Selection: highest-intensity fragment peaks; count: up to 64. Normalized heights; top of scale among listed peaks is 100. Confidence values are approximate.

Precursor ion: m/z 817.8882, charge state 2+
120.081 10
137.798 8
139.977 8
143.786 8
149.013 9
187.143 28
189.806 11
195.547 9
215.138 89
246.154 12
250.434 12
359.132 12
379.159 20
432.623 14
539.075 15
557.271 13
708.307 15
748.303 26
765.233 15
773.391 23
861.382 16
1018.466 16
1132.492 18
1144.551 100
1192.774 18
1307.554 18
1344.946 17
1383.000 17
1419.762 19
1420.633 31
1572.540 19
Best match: TLLETSELEEEDAR - 90%
Modified residues: none; Formula: C67H111N17O30; Mass error: -3.9 ppm; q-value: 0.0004; Order not shown by the fragments: T1-L2, E4-E7, E9-D12, A13-R14
Matched peaks: 215.14 [b2]; 1420.63 [y12]; 187.14 [a2]; 748.30 [y6]; 1307.55 [y11]; 861.38 [y7]; 246.15 [y2]

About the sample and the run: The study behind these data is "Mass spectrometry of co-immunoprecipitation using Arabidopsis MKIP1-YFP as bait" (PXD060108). The sample was sourced from Arabidopsis thaliana. Experimental condition: strain: Col-0; extract: anti-YFP co-immunoprecipitate. Proteins were digested with trypsin. Acquired on Q Exactive. Charge deconvolution was applied to those fragments whose charge was readable.